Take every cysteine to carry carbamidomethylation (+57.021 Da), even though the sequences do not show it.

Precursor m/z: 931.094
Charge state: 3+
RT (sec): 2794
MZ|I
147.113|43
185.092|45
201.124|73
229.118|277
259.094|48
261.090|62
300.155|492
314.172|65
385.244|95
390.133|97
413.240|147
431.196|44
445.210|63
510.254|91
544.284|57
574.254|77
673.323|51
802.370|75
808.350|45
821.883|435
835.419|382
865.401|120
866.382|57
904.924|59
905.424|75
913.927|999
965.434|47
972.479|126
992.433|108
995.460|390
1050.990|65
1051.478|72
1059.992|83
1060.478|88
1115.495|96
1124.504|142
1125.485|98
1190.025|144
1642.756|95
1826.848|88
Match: VEALMEEYPSPSEDELHPEVYAEK
Confidence: 99%
Elemental formula: C123H183N27O45S
Calculated mass: 2790.2582 Da
Cleavages seen: 13 of 23
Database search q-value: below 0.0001
Measured neutral mass: 2790.260 Da
Order not fixed by the main ion series: V1-E2, P11-L16, P18-V20, Y21-E23
Assigned peaks: 147.113 -> y1, 185.092 -> internal PS, 201.124 -> a2, 229.118 -> b2, 259.094 -> internal EE, 261.090 -> internal ME, 300.155 -> b3, 314.172 -> internal EAL, 385.244 -> a4, 390.133 -> internal MEE, 413.240 -> b4, 445.210 -> internal EALM, 510.254 -> y4, 544.284 -> b5, 673.323 -> b6, 802.370 -> b7, 821.883 -> y14++, 835.419 -> y7, 865.401 -> y15++, 904.924 -> y16-H2O++, 905.424 -> y16-NH3++, 913.927 -> y16++, 965.434 -> b8, 972.479 -> y8, 995.460 -> y17++, 1051.478 -> y18-NH3++, 1059.992 -> y18++, 1115.495 -> y19-H2O++, 1124.504 -> y19++, 1190.025 -> y20++, 1642.756 -> y14, 1826.848 -> y16

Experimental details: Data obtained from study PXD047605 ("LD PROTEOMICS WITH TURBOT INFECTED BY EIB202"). Taxon: Scophthalmus maximus. Sample details: material: liver lipid droplets; time: 48 hours post-injection; treatment: PBS injection (control). The sample was digested using trypsin. Fragment spectra were generated by HCD and measured on Q Exactive HF.